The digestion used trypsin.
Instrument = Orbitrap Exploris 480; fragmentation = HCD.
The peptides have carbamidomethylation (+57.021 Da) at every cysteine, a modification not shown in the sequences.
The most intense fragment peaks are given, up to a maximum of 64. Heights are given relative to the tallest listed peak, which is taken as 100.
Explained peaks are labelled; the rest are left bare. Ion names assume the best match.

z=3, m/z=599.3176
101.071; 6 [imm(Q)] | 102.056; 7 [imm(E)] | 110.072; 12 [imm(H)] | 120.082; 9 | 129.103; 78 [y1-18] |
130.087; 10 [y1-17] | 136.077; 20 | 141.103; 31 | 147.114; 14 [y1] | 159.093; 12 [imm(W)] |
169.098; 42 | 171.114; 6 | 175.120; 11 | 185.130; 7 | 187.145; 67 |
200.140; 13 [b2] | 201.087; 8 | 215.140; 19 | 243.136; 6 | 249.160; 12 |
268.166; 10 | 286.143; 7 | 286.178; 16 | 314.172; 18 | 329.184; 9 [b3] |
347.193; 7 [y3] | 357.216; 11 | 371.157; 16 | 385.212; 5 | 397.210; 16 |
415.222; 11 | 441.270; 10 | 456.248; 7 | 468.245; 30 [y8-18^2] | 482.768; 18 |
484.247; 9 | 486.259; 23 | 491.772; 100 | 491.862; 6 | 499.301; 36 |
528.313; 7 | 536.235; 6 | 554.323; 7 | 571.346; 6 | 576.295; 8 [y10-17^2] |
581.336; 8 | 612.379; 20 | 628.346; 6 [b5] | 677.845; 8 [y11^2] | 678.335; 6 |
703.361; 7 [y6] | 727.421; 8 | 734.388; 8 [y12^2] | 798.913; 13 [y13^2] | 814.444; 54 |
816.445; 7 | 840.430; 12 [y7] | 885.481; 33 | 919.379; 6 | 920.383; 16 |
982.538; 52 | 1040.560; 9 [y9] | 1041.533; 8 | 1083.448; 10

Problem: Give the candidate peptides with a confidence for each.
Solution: AKELWQSIHNLEAEK - 0.99

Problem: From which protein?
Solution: Troponin T, cardiac muscle (Tnnt2, P50752), residues 246 to 260.

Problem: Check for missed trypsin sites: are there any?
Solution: Missed cleavage count: 1; located after K2.